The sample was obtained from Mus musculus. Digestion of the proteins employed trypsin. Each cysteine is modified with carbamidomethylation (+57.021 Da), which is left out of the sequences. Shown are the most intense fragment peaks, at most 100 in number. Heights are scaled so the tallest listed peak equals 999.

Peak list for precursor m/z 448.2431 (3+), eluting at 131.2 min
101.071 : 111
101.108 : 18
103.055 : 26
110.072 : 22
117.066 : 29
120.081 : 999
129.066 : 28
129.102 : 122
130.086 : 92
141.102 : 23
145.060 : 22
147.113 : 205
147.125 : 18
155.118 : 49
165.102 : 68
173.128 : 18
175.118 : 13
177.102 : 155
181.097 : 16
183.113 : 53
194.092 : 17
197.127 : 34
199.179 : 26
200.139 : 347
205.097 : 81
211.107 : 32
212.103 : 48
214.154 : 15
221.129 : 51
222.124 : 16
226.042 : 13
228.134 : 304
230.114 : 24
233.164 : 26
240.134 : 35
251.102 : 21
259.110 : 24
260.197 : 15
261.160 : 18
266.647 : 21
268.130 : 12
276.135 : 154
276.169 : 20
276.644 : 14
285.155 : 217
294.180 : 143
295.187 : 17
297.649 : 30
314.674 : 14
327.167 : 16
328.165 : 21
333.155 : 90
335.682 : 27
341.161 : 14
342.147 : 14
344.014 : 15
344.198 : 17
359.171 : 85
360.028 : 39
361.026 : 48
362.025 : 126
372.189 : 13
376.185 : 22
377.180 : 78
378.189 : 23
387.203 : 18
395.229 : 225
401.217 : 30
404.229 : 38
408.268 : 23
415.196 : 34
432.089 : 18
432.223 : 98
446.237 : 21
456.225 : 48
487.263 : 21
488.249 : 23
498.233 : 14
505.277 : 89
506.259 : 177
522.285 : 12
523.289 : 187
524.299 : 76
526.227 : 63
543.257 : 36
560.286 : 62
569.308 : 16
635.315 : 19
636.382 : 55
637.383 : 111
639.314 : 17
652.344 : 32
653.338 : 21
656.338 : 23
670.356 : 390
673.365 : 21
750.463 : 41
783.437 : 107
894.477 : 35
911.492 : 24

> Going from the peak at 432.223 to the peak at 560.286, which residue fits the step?
A difference of 128.063 is observed; it matches glutamine (Q), residue mass 128.059.

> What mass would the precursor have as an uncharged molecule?
In daltons, 1341.707, from (m/z − 1.00728) × 3.

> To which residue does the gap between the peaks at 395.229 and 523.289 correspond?
A difference of 128.060 is observed; it matches glutamine (Q), residue mass 128.059.

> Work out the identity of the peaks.
| m/z | ion |
|---|---|
| 101.071 | imm(Q) |
| 101.108 | imm(K) |
| 120.081 | imm(F) |
| 129.102 | y1-H2O |
| 130.086 | y1-NH3 |
| 147.113 | y1 |
| 177.102 | internal GF-CO |
| 200.139 | a2 |
| 205.097 | internal GF |
| 211.107 | b2-NH3 |
| 212.103 | internal QT-H2O |
| 228.134 | b2 |
| 230.114 | internal QT |
| 233.164 | internal IF-CO |
| 261.160 | internal IF |
| 268.130 | b3-NH3 |
| 276.135 | internal FQ |
| 276.169 | y2-H2O |
| 285.155 | b3 |
| 294.180 | y2 |
| 327.167 | y5-NH3²⁺ |
| 333.155 | internal GFQ |
| 335.682 | y5²⁺ |
| 359.171 | internal FQT-H2O |
| 377.180 | internal FQT |
| 395.229 | y3 |
| 404.229 | a4 |
| 415.196 | b4-NH3 |
| 432.223 | b4 |
| 446.237 | internal LGFQ |
| 505.277 | y4-H2O |
| 506.259 | y4-NH3 |
| 523.289 | y4 |
| 543.257 | b5-NH3 |
| 560.286 | b5 |
| 652.344 | y5-H2O |
| 656.338 | b6-NH3 |
| 670.356 | y5 |
| 673.365 | b6 |
| 783.437 | y6 |
| 894.477 | y7-NH3 |
| 911.492 | y7 |

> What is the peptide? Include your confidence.
NLGFQIFQTFK 99%

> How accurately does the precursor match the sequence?
The computed m/z is 448.2433; the error is therefore -0.5 ppm.

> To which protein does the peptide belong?
Integrin alpha-IIb (Itga2b, Q9QUM0), residues 109 to 119.

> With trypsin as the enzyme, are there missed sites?
Missed sites: 0.